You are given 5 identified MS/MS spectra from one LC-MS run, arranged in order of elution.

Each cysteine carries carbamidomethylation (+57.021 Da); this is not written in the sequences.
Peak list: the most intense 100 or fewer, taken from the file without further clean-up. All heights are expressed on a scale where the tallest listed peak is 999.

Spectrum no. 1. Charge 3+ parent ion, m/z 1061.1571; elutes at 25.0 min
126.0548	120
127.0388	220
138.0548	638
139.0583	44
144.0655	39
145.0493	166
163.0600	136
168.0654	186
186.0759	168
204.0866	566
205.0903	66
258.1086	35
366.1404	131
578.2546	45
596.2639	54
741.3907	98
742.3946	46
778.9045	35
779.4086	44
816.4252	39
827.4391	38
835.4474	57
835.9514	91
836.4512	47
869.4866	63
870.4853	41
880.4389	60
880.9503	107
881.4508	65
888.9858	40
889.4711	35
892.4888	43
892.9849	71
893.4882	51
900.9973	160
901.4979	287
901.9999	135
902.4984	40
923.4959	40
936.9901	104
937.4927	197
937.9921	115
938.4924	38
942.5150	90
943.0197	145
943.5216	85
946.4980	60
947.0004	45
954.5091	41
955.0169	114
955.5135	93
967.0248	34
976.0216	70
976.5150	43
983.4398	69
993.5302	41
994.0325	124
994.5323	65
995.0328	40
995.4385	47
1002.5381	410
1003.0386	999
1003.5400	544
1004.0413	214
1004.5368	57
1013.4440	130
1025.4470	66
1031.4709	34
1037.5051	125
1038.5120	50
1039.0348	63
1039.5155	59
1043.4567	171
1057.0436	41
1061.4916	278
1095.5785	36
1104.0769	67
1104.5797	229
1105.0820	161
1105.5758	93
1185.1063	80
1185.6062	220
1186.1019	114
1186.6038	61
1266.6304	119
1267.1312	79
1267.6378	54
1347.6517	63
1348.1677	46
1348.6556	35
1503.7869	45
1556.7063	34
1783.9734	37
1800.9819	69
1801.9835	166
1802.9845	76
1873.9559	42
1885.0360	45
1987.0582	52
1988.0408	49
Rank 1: LDRNLEKN[Glycan:HexNAc2Hex6]STKQEIL as its M+2 isotope
Assignment confidence: probable, 90%
Close rivals: none
Calculated monoisotopic mass: 3178.4498 Da; Source protein: Prosaposin (PSAP, P07602); Taxon: Homo sapiens; Order not shown by the fragments: L1-E6, N8-E13
Peaks accounted for:
  741.3907 b6
  869.4866 b7 +K
  778.9045 b13^2
  835.4474 b14^2 +I
  138.0548 HexNAc fragment
  144.0655 HexNAc fragment
  168.0654 HexNAc-2H2O
  186.0759 HexNAc-H2O
  204.0866 HexNAc
  366.1404 HexHexNAc
  900.9973 Y0^2
  1002.5381 Y1^2
  1104.0769 Y2^2
  1185.1063 Y3^2
  1800.9819 Y0
  139.0583 HexNAc fragment M+1
  205.0903 HexNAc M+1
  742.3946 b6 M+1
  779.4086 b13^2 M+1
  835.9514 b14^2 M+1
  836.4512 b14^2 M+2
  870.4853 b7 M+1
  901.4979 Y0^2 M+1
  901.9999 Y0^2 M+2
  902.4984 Y0^2 M+3
  1003.0386 Y1^2 M+1
  1003.5400 Y1^2 M+2
  1004.0413 Y1^2 M+3
  1104.5797 Y2^2 M+1
  1105.0820 Y2^2 M+2
  1105.5758 Y2^2 M+3
  1185.6062 Y3^2 M+1
  1186.1019 Y3^2 M+2
  1186.6038 Y3^2 M+3
  1801.9835 Y0 M+1
  1802.9845 Y0 M+2

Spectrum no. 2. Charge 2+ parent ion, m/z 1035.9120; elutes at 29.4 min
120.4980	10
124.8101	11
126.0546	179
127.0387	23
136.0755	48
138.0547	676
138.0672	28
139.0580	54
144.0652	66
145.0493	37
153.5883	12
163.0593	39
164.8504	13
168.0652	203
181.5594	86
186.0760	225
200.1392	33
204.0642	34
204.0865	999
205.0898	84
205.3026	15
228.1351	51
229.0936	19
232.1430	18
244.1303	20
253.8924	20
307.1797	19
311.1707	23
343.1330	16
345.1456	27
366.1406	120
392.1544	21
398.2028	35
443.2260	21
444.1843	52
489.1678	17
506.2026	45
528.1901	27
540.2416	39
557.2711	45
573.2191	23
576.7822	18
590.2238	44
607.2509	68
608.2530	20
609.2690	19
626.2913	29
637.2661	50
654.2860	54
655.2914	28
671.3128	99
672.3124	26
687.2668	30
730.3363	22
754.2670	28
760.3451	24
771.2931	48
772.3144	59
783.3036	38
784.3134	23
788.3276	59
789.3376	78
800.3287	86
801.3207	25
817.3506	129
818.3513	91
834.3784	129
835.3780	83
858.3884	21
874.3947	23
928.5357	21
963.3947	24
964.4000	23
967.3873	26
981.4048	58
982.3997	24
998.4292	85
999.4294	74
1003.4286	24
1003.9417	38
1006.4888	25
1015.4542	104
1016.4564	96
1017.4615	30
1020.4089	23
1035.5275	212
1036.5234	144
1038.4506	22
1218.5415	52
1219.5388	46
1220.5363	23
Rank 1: N[Glycan:HexNAc2Hex4]ITNNNYY as its M+1 isotope
Assignment confidence: probable, 90%
Close rivals: none
Calculated monoisotopic mass: 2068.8107 Da; Source protein: Transmembrane protein 106B (TMEM106B, Q9NUM4); Taxon: Homo sapiens; Order not shown by the fragments: N1-I2
Peaks accounted for:
  345.1456 y2 +YY
  687.2668 y5 +NNN
  788.3276 y6 +T
  228.1351 b2 +NI
  443.2260 b4 +TN
  557.2711 b5 +N
  671.3128 b6 +N
  834.3784 b7 +Y
  771.2931 y6-NH3
  311.1707 b3-H2O
  540.2416 b5-NH3
  654.2860 b6-NH3
  817.3506 b7-NH3
  200.1392 a2
  138.0547 HexNAc fragment
  144.0652 HexNAc fragment
  168.0652 HexNAc-2H2O
  186.0760 HexNAc-H2O
  204.0865 HexNAc
  366.1406 HexHexNAc
  528.1901 Hex2HexNAc
  1015.4542 Y0
  1218.5415 Y1
  229.0936 internal NN
  392.1544 internal NNY
  444.1843 internal TNNN
  506.2026 internal NNNY
  136.0755 Imm-Y
  139.0580 HexNAc fragment M+1
  205.0898 HexNAc M+1
  655.2914 b6-NH3 M+1
  672.3124 b6 M+1
  789.3376 y6 M+1
  818.3513 b7-NH3 M+1
  835.3780 b7 M+1
  1016.4564 Y0 M+1
  1017.4615 Y0 M+2
  1219.5388 Y1 M+1
  1220.5363 Y1 M+2

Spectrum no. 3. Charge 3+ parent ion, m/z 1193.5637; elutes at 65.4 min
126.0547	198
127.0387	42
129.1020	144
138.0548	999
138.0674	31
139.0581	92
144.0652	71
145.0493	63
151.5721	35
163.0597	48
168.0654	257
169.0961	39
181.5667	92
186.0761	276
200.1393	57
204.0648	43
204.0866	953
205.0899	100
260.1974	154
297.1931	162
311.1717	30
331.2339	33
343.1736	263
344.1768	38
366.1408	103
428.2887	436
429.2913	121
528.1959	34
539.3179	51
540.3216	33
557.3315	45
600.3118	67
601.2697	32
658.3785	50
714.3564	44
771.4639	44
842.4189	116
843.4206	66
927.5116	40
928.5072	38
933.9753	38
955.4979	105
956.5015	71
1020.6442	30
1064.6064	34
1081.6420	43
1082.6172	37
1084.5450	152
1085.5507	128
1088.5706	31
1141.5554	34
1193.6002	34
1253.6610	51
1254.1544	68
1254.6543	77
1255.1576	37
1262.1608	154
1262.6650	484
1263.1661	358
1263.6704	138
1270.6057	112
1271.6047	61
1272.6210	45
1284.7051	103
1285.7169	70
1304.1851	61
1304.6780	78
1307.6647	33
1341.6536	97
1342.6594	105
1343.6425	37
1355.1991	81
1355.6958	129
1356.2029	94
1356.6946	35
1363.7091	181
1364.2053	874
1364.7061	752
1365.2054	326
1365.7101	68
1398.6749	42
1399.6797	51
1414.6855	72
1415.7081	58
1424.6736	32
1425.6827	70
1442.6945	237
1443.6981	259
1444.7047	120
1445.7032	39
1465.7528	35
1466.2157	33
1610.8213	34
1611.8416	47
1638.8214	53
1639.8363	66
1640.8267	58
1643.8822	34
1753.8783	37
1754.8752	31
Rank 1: RADGTVNQIEGEATPVN[Glycan:HexNAc2Hex4]LTEPAKL as its M+1 isotope
Assignment confidence: probable, 90%
Close rivals: none
Calculated monoisotopic mass: 3576.6677 Da; Source protein: Apolipoprotein D (APOD, P05090); Taxon: Homo sapiens; Order not shown by the fragments: R1-D3, G4-V6, P15-V16, K23-L24
Peaks accounted for:
  260.1974 y2 +KL
  331.2339 y3 +A
  428.2887 y4 +P
  557.3315 y5 +E
  658.3785 y6 +T
  771.4639 y7 +L
  1081.6420 y10 +PVN
  343.1736 b3 +RAD
  600.3118 b6 +GTV
  714.3564 b7 +N
  842.4189 b8 +Q
  955.4979 b9 +I
  1084.5450 b10 +E
  1141.5554 b11 +G
  1270.6057 b12 +E
  1341.6536 b13 +A
  1442.6945 b14 +T
  1638.8214 b16 +PV
  539.3179 y5-H2O
  1064.6064 y10-NH3
  1424.6736 b14-H2O
  1425.6827 b14-NH3
  1610.8213 a16
  138.0548 HexNAc fragment
  144.0652 HexNAc fragment
  168.0654 HexNAc-2H2O
  186.0761 HexNAc-H2O
  204.0866 HexNAc
  366.1408 HexHexNAc
  528.1959 Hex2HexNAc
  1262.1608 Y0^2
  1363.7091 Y1^2
  169.0961 internal PA
  200.1393 internal AK
  297.1931 internal PAK
  311.1717 internal PVN
  139.0581 HexNAc fragment M+1
  205.0899 HexNAc M+1
  344.1768 b3 M+1
  429.2913 y4 M+1
  540.3216 y5-H2O M+1
  843.4206 b8 M+1
  956.5015 b9 M+1
  1085.5507 b10 M+1
  1262.6650 Y0^2 M+1
  1263.1661 Y0^2 M+2
  1263.6704 Y0^2 M+3
  1271.6047 b12 M+1
  1342.6594 b13 M+1
  1364.2053 Y1^2 M+1
  1364.7061 Y1^2 M+2
  1365.2054 Y1^2 M+3
  1443.6981 b14 M+1
  1444.7047 b14 M+2
  1445.7032 b14 M+3
  1639.8363 b16 M+1
  1640.8267 b16 M+2

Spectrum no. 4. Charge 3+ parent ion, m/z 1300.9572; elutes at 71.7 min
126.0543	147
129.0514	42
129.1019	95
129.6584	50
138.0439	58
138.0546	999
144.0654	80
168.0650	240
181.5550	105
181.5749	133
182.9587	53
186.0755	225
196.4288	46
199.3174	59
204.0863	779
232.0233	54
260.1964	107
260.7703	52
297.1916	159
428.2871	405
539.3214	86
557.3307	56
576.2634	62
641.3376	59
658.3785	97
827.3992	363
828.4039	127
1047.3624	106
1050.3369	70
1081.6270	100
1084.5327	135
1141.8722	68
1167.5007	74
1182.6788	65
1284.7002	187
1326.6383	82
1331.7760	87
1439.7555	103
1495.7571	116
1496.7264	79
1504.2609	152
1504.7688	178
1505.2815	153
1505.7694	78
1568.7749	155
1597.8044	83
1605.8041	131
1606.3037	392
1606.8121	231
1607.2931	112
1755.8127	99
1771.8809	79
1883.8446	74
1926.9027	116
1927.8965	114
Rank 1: NQELRADGTVNQIEGEATPVN[Glycan:HexNAc2Hex3]LTEPAKL as its M+1 isotope
Assignment confidence: probable, 90%
Close rivals: none
Calculated monoisotopic mass: 3898.8430 Da; Source protein: Apolipoprotein D (APOD, P05090); Taxon: Homo sapiens; Order not shown by the fragments: N1-R5, A6-D7, G8-V10, N11-Q12, I13-E14, G15-A17, P19-L22, P25-A26, K27-L28
Peaks accounted for:
  260.1964 y2 +KL
  428.2871 y4 +PA
  557.3307 y5 +E
  658.3785 y6 +T
  1081.6270 y10
  1182.6788 y11 +T
  1439.7555 y14 +GEA
  641.3376 b5
  827.3992 b7 +AD
  1084.5327 b10 +GTV
  1326.6383 b12 +NQ
  1568.7749 b14 +IE
  1926.9027 b18
  539.3214 y5-H2O
  138.0546 HexNAc fragment
  144.0654 HexNAc fragment
  168.0650 HexNAc-2H2O
  186.0755 HexNAc-H2O
  204.0863 HexNAc
  1504.2609 Y0^2
  1605.8041 Y1^2
  297.1916 internal PAK
  828.4039 b7 M+1
  1504.7688 Y0^2 M+1
  1505.2815 Y0^2 M+2
  1606.3037 Y1^2 M+1
  1606.8121 Y1^2 M+2
  1927.8965 b18 M+1

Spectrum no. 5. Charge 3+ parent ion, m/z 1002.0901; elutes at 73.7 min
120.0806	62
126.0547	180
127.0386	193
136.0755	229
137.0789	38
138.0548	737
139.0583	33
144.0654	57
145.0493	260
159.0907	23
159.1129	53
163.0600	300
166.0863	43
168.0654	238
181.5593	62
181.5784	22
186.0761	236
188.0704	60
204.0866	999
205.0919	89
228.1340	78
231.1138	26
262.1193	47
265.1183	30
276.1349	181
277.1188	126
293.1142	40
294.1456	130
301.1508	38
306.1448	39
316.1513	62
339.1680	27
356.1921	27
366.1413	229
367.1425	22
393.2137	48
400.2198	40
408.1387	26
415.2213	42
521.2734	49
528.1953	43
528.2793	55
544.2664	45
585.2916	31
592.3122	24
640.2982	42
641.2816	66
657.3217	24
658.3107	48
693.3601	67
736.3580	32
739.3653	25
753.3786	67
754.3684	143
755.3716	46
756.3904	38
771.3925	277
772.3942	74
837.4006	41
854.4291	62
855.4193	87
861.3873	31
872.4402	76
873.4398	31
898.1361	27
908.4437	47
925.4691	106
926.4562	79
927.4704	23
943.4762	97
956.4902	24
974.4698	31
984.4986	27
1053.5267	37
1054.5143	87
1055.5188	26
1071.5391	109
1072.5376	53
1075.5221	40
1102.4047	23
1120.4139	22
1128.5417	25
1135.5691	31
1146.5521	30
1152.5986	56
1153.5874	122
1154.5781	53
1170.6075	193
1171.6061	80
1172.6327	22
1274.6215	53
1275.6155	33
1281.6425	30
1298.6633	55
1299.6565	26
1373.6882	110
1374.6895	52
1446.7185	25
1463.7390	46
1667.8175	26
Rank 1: SVEVEN[Glycan:HexNAc2Hex7]ITAQVQF
Assignment confidence: probable, 90%
Close rivals: none
Calculated monoisotopic mass: 3003.2589 Da; Precursor error: -3.5 ppm; Source protein: Transmembrane protein 106B (TMEM106B, Q9NUM4); Taxon: Homo sapiens; Order not shown by the fragments: S1-E3
Peaks accounted for:
  166.0863 y1 +F
  294.1456 y2 +Q
  393.2137 y3 +V
  521.2734 y4 +Q
  592.3122 y5 +A
  693.3601 y6 +T
  316.1513 b3 +SVE
  415.2213 b4 +V
  544.2664 b5 +E
  658.3107 b6 +N
  771.3925 b7 +I
  872.4402 b8 +T
  943.4762 b9 +A
  1071.5391 b10 +Q
  1170.6075 b11 +V
  1298.6633 b12 +Q
  276.1349 y2-H2O
  277.1188 y2-NH3
  640.2982 b6-H2O
  641.2816 b6-NH3
  753.3786 b7-H2O
  754.3684 b7-NH3
  854.4291 b8-H2O
  855.4193 b8-NH3
  925.4691 b9-H2O
  926.4562 b9-NH3
  1053.5267 b10-H2O
  1054.5143 b10-NH3
  1152.5986 b11-H2O
  1153.5874 b11-NH3
  1281.6425 b12-NH3
  159.1129 a2
  138.0548 HexNAc fragment
  144.0654 HexNAc fragment
  168.0654 HexNAc-2H2O
  186.0761 HexNAc-H2O
  204.0866 HexNAc
  366.1413 HexHexNAc
  528.1953 Hex2HexNAc
  1463.7390 Y0
  228.1340 internal NI
  301.1508 internal TAQ
  356.1921 internal QVQ
  400.2198 internal NITA
  120.0806 Imm-F
  139.0583 HexNAc fragment M+1
  205.0919 HexNAc M+1
  367.1425 HexHexNAc M+1
  755.3716 b7-NH3 M+1
  772.3942 b7 M+1
  873.4398 b8 M+1
  1055.5188 b10-NH3 M+1
  1072.5376 b10 M+1
  1171.6061 b11 M+1
  1299.6565 b12 M+1

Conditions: The biological source of the sample is Homo sapiens. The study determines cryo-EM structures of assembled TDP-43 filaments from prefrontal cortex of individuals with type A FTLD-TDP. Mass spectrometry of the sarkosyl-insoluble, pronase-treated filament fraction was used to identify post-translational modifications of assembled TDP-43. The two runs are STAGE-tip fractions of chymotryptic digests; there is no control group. Protein cleavage by chymotrypsin. Fragmentation: HCD; instrument: Orbitrap Eclipse.